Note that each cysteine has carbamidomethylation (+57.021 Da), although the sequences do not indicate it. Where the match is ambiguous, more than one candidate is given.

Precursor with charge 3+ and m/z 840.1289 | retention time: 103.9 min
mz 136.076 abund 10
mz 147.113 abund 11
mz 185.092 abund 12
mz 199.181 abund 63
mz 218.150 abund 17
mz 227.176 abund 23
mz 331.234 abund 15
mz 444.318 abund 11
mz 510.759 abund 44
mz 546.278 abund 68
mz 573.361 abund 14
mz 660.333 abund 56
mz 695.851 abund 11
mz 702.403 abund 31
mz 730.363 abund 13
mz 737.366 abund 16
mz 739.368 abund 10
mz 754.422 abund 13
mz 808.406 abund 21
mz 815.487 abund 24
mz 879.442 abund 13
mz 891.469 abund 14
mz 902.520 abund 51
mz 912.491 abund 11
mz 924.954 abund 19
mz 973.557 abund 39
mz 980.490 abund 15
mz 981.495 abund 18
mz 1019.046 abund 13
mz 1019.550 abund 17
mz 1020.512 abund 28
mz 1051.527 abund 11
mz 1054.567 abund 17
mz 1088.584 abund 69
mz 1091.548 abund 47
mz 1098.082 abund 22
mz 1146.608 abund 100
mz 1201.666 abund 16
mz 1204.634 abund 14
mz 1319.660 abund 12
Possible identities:
1. LLPSAGPRPEVEALDASLEELLAK (confidence 0.99)
Modifications: none
Formula: C112H188N28O37
Explained intensity: 55%
Bond coverage: 15 of 23
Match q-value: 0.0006
Neutral mass: 2517.365 Da
Peptide ends: one end was not made by the enzyme
Peaks accounted for:
mz,ion
147.113,y1+
185.092,internal-PS
199.181,a2+
218.150,y2+
227.176,b2+
331.234,y3+
444.318,y4+
573.361,y5+
702.403,y6+
815.487,y7+
902.520,y8+
973.557,y9+
1019.046,y19++
1019.550,y19++ isotope
1054.567,y20++
1088.584,y10+
1098.082,y21++
1146.608,y22++
1201.666,y11+

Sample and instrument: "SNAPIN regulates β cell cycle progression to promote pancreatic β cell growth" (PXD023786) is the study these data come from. Sample from Mus musculus. The study asks how SNAPIN promotes pancreatic beta cell growth. Flag-tagged SNAPIN or an empty vector was expressed in mouse Min6 beta cells and immunoprecipitated with Flag beads in triplicate, and the bound proteins were identified by LC-MS/MS to find SNAPIN-interacting proteins. Sample conditions: strain: Min6; material: pancreatic beta cell line cells; treatment: anti-Flag pull-down; extract: Flag immunoprecipitation eluate. Digested with trypsin. Note that the data were acquired on Orbitrap Fusion Lumos with HCD fragmentation.